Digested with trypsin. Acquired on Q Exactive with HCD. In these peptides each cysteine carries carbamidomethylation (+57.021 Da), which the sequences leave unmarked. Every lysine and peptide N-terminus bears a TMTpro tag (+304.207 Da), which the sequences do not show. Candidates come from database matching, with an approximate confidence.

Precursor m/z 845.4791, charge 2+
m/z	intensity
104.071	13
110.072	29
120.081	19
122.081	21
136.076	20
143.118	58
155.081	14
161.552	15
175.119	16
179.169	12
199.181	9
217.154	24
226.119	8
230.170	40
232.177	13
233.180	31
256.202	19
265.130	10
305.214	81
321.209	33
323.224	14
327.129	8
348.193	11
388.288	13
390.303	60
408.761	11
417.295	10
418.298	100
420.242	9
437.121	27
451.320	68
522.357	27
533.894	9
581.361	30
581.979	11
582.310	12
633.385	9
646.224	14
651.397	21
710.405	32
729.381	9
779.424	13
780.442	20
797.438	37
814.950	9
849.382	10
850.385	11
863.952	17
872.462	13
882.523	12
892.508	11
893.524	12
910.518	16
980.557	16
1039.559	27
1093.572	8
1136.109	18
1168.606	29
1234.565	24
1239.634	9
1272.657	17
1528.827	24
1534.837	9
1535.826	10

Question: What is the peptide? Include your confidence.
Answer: IYESIEEAK (almost certain)

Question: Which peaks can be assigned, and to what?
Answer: 451.320 = y1 +K, 522.357 = y2 +A, 651.397 = y3 +E, 780.442 = y4 +E, 893.524 = y5 +I, 980.557 = y6 +S, 1272.657 = y8 +YE, 418.298 = b1 +I, 581.361 = b2 +Y, 710.405 = b3 +E, 797.438 = b4 +S, 910.518 = b5 +I, 1039.559 = b6 +E, 1168.606 = b7 +E, 1239.634 = b8 +A, 633.385 = y3-H2O, 779.424 = b4-H2O, 892.508 = b5-H2O, 390.303 = a1, 882.523 = a5, 136.076 = immonium Y, 305.214 = tag ion